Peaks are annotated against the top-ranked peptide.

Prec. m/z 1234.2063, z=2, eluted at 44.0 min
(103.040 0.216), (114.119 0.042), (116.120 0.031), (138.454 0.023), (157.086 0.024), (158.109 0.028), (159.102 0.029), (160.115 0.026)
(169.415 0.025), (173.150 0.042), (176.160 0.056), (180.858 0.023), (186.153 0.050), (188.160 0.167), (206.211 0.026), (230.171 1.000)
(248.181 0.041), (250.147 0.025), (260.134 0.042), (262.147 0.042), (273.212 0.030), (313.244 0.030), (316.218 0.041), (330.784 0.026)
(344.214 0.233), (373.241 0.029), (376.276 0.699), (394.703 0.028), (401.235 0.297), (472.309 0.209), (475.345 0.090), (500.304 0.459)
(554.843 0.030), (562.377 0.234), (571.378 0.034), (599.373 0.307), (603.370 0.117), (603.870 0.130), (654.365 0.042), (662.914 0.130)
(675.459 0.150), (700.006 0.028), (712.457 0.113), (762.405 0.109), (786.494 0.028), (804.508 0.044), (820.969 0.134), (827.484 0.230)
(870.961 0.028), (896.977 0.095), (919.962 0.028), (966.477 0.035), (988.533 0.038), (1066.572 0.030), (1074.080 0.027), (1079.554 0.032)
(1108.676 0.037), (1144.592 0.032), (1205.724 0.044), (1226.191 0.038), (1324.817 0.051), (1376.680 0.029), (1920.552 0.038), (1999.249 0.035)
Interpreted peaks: 376.276 (y1), 475.345 (y2), 562.377 (y3), 675.459 (y4), 804.508 (y5), 1324.817 (y7), 820.969 (y10^2+), 344.214 (b1), 401.235 (b2), 500.304 (b3), 599.373 (b4), 712.457 (b5), 827.484 (b6), 896.977 (b12^2+), 786.494 (y5-18), 988.533 (b14-17^2+), 316.218 (a1), 373.241 (a2), 472.309 (a3), 571.378 (a4), 230.171 (whole tag)
Sequence: [TMT6plex]-NGVVLDSNDK[TMT6plex]YEISVK[TMT6plex]
ID confidence: almost certain, 99%
Mods: a TMT 6/10/11-plex tag on the N-terminus, a TMT 6/10/11-plex tag on K10 and a TMT 6/10/11-plex tag on K16 | Elemental formula: C101[13C]12H186N23[15N]3O34 | Explained intensity: 68% | Bonds covered: 12 of 15 | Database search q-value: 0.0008 | From protein: Titin (Ttn, A2ASS6) | Order not fixed by the main ion series: S7-D9, K10-Y11

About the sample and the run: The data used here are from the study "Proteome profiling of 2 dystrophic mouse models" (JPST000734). The biological material was derived from Mus musculus. The sample: strain: C57BL/6 background; material: tibialis anterior muscle; health: mixed: healthy and Duchenne muscular dystrophy models; time: 80 weeks of age; multiplexed genotypes: wild type, mdx, mdx52 (3 mice each); fraction: IEF fraction 59. Proteolytic enzyme: trypsin. Instrument and fragmentation method: Q Exactive, HCD.